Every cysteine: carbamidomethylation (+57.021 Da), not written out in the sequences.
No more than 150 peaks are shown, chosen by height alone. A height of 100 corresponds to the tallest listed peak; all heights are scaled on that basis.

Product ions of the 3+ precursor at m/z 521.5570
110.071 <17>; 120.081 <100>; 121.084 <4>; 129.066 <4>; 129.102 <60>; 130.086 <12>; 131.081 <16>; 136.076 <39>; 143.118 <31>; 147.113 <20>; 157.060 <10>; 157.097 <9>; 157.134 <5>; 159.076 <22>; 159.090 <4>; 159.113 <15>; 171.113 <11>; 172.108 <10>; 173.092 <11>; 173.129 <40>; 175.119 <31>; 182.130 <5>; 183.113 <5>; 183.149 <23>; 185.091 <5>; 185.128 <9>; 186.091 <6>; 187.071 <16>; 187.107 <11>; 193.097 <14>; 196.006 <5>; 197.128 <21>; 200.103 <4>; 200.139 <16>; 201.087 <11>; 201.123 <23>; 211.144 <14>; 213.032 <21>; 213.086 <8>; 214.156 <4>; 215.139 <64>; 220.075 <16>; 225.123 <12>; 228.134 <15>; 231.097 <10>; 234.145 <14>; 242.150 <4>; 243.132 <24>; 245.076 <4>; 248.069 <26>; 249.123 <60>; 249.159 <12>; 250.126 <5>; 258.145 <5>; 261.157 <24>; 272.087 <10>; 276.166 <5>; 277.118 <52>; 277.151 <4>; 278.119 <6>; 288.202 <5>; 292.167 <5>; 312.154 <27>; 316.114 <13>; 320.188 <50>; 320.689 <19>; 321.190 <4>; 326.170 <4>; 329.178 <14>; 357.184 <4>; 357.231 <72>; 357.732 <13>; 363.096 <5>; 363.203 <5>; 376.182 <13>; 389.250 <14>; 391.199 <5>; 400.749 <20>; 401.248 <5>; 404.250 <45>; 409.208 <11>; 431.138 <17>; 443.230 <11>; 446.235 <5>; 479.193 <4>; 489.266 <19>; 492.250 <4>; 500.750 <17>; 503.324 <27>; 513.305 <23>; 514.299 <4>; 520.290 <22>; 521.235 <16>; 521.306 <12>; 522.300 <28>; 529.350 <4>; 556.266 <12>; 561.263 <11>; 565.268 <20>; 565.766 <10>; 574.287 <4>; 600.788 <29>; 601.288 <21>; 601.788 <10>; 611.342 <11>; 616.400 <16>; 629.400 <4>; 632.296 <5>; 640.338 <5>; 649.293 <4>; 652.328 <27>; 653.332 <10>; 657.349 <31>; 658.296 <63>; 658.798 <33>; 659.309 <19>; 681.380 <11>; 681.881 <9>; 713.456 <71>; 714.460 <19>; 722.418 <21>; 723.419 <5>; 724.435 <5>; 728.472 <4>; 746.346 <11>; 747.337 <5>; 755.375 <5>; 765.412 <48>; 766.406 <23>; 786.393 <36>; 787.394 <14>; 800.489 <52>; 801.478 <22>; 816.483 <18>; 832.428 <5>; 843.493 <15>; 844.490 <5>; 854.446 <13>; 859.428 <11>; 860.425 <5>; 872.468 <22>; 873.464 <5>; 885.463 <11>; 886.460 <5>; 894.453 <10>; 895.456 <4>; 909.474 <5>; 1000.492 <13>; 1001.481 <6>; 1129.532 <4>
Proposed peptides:
#1 SCDAEDVEHMLTR (confidence 99%)
Mass error: -0.6 ppm; Intensity explained: 19%; Bonds covered: 10 of 12; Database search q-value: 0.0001; Residues whose order the peaks leave open: S1-C2, H9-M10
Explained peaks:
175.119: y1
276.166: y2
389.250: y3
657.349: y5
329.178: y5^2
786.393: y6
885.463: y7
443.230: y7^2
1000.492: y8
500.750: y8^2
1129.532: y9
565.268: y9^2
600.788: y10^2
658.296: y11^2
248.069: b2
363.096: b3
556.266: y9-18^2
649.293: y11-18^2
220.075: a2
110.071: imm H
565.766: y9^2 isotope
601.288: y10^2 isotope
601.788: y10^2 2nd isotope
658.798: y11^2 isotope
787.394: y6 isotope
886.460: y7 isotope

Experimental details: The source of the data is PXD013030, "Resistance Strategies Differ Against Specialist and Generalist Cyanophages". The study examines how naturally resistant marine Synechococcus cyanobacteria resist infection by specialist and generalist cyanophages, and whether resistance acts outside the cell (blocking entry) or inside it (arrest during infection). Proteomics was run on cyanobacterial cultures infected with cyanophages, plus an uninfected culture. Recorded for this sample: organism: Synechococcus; treatment: cyanophage infection. The enzyme used for digestion was trypsin. Run on Q Exactive, fragmented with HCD.